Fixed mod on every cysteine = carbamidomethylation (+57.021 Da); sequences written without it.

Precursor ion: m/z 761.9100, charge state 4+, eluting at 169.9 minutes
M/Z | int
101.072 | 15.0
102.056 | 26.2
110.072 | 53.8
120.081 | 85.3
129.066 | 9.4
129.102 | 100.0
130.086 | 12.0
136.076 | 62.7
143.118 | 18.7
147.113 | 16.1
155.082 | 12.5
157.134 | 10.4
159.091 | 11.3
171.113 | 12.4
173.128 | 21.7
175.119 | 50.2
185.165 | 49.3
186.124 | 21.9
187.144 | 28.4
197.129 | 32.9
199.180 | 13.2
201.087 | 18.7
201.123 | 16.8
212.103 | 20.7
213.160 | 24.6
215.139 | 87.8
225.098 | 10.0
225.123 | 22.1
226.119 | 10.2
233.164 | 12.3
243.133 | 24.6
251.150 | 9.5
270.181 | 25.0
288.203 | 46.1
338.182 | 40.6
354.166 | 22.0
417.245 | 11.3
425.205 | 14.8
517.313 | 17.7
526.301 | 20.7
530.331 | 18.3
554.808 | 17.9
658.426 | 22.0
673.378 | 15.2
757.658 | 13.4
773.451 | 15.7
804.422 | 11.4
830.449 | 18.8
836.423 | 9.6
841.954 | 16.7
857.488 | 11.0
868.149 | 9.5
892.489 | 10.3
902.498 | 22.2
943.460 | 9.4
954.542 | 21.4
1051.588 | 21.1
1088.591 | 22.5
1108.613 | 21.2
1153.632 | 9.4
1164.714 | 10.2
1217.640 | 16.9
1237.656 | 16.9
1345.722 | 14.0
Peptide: ELEALGKELEHLSHIKESVEDKLELR (confidence 99%)
Mods: none
Formula: C133H222N36O45
Error: -2.7 ppm
Matched intensity: 40%
Backbone bonds with an ion: 14 of 25
Protein match: THO complex subunit 7 (THOC7, Q6I9Y2)
Protein's organism: Homo sapiens
Neutral mass: 3043.611 Da
Order not shown by the fragments: E1-L2, E3-A4, G6-L12, S13-I15, S18-V19
Fragment ions:
* 215.139 = a2
* 110.072 = H immonium
* 175.119 = y1
* 288.203 = y2
* 338.182 = internal-HLS
* 102.056 = a1
* 243.133 = b2
* 1088.591 = y9
* 902.498 = y7
* 225.123 = b2-H2O
* 658.426 = y5
* 354.166 = b3-H2O
* 830.449 = y21³⁺
* 530.331 = y4
* 1217.640 = y10
* 841.954 = y14²⁺
* 773.451 = y6
* 673.378 = y11²⁺
* 425.205 = b4-H2O
* 1345.722 = y11
* 757.658 = parent-NH3⁴⁺
* 417.245 = y3
* 868.149 = y22³⁺

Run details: Sample from Homo sapiens. Conditions of this sample: material: peripheral blood mononuclear cells; treatment: inflammatory stimulation plus dexamethasone; extract: nuclear proteins; method: Q Exactive LC-MS/MS. The sample was digested using trypsin. Which fragmentation method? HCD.